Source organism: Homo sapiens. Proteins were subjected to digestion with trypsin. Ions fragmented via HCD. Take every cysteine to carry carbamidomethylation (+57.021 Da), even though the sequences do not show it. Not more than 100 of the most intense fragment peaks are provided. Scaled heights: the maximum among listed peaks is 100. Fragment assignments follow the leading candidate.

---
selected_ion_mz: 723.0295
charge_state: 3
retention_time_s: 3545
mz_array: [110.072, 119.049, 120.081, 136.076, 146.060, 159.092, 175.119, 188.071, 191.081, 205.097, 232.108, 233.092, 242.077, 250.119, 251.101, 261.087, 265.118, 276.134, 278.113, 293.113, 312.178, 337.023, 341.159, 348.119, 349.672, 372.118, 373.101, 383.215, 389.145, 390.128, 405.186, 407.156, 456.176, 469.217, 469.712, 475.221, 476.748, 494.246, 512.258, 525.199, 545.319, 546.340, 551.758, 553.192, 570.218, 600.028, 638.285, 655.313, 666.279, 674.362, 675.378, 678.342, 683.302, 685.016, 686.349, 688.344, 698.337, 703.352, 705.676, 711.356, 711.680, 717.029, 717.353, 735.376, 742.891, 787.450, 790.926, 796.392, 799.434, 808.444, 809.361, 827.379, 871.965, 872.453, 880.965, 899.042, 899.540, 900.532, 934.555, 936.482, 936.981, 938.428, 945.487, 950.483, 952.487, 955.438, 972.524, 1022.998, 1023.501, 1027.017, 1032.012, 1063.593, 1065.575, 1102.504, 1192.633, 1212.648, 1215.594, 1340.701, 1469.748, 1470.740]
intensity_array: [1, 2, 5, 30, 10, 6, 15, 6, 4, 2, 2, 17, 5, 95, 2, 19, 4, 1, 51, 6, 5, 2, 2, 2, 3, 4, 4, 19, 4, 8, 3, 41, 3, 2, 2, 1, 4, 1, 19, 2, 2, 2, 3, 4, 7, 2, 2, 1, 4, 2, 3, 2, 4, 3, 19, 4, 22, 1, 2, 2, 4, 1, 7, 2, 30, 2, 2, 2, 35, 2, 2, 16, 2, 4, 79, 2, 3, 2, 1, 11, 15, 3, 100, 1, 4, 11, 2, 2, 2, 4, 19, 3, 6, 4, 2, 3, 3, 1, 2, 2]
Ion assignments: y1 = 175.119; y2 = 312.178; y3 = 383.215; y4 = 512.258; y5 = 698.337; y5^2 = 349.672; y6 = 827.379; y7 = 955.438; y8 = 1102.504; y8^2 = 551.758; y9 = 1215.594; y10^2 = 686.349; y11^2 = 742.891; y12^2 = 799.434; y13^2 = 880.965; y14^2 = 945.487; y15^2 = 1027.017; y15^3 = 685.016; b2 = 278.113; b3 = 407.156; b4 = 570.218; b5 = 683.302; b6 = 796.392; b7 = 952.487; b7^2 = 476.748; b8 = 1065.575; b9 = 1212.648; b10 = 1340.701; b11 = 1469.748; b11^2 = 735.376; y4-H2O = 494.246; y5-NH3^2 = 341.159; y6-H2O = 809.361; y6-H2O^2 = 405.186; y7-H2O^2 = 469.217; y7-NH3^2 = 469.712; y12-NH3^2 = 790.926; y13-H2O^2 = 871.965; y13-NH3^2 = 872.453; y14-H2O^2 = 936.482; y14-NH3^2 = 936.981; b2-NH3 = 261.087; b3-H2O = 389.145; b3-NH3 = 390.128; b4-NH3 = 553.192; b5-NH3 = 666.279; a2 = 250.119; a5 = 655.313; precursor-H2O^3 = 717.029; precursor-NH3^3 = 717.353; YE-CO internal = 265.118; FQ internal = 276.134; YE internal = 293.113; YEY internal = 456.176; RLFQ internal = 545.319; YLIR internal = 546.340; imm. H = 110.072; imm. F = 120.081; imm. Y = 136.076; imm. W = 159.092; b11 13C = 1470.740
Suggested sequence: NYEYLIRLFQEWEAHR, probability 0.99
PTMs: none | Molecular formula: C101H143N27O27 | Calculated monoisotopic mass: 2166.0647 Da | Error: +0.9 ppm | Matched intensity: 85% | Bonds covered: 15 of 15 | From protein: Ribosome quality control complex subunit TCF25 (TCF25, Q9BQ70) | Position in protein: 395-410